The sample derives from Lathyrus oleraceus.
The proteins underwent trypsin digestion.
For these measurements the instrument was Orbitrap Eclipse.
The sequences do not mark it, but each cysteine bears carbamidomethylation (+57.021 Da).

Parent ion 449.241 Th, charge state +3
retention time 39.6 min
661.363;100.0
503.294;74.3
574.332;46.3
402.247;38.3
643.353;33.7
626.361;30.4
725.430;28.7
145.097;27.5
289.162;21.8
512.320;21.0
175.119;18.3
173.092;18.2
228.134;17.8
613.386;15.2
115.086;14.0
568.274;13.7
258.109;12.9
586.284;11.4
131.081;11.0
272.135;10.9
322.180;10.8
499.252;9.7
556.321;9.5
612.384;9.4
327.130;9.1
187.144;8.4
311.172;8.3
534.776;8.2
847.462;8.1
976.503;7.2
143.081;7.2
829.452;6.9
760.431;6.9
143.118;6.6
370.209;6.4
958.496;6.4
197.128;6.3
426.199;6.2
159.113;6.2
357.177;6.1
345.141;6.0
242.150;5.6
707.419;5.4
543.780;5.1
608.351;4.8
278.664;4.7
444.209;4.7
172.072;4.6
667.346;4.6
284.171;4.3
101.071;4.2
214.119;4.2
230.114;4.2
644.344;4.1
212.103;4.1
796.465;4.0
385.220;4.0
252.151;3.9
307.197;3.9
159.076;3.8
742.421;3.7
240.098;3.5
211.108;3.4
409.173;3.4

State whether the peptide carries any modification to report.
Nope.

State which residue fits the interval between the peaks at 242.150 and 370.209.
The observed gap, 128.059, agrees with the residue mass of glutamine (Q), 128.059.

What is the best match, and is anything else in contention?
AAVQESVSATLNR [0.99]

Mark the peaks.
ion	m/z
y1	175.119
y2	289.162
y3	402.247
y4	503.294
y4(2+)	252.151
y5	574.332
y6	661.363
y7	760.431
y8	847.462
y9	976.503
b2	143.081
b3	242.150
b4	370.209
b5	499.252
b6	586.284
y2-NH3	272.135
y3-NH3	385.220
y5-H2O	556.321
y5-H2O(2+)	278.664
y6-H2O	643.353
y6-H2O(2+)	322.180
y7-H2O	742.421
y8-H2O	829.452
y9-H2O	958.496
y10-H2O(2+)	543.780
b6-H2O	568.274
b7-H2O	667.346
a2	115.086
internal SA-CO	131.081
internal AT-CO	145.097
internal SA	159.076
internal AT	173.092
internal VQ	228.134
internal QE-CO	230.114
internal QE-H2O	240.098
internal QE	258.109
internal QES-H2O	327.130
internal QES	345.141
internal VQE	357.177
internal VQES	444.209
immonium Q	101.071

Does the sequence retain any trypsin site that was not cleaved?
Zero missed sites.

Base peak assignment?
That peak, m/z 661.363, is y6: the last 6 residues (SATLNR), charge 1+.